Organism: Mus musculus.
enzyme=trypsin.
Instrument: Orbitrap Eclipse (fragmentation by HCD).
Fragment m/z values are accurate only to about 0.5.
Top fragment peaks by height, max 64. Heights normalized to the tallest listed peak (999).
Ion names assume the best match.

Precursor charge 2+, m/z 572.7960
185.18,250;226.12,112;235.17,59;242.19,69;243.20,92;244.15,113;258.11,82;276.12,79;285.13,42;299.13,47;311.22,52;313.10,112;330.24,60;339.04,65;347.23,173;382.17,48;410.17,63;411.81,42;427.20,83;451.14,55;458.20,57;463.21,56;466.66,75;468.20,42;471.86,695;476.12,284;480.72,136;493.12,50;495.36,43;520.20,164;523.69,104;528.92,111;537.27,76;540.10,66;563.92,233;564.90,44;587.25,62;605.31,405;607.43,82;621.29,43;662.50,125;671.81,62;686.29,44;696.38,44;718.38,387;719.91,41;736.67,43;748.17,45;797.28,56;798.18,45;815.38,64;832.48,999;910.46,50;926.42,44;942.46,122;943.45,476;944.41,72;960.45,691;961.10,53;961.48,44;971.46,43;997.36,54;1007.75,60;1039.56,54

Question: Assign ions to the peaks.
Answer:
276.12,y2
347.23,y3
476.12,y4
605.31,y5
718.38,y6
832.48,y7
960.45,y8
480.72,y8^2
537.27,y9^2
185.18,b2
313.10,b3
427.20,b4
258.11,y2-18
330.24,y3-17
458.20,y4-18
587.25,y5-18
815.38,y7-17
942.46,y8-18
943.45,y8-17
471.86,y8-18^2
410.17,b4-17
285.13,a3
563.92,parent-18^2
944.41,y8-17 isotope

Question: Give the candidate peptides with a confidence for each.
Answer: ALQNLEEAEK - near certain

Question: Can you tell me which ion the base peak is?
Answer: The annotation at m/z 832.48 is y7, which stands for the last 7 residues (NLEEAEK), charge 1+.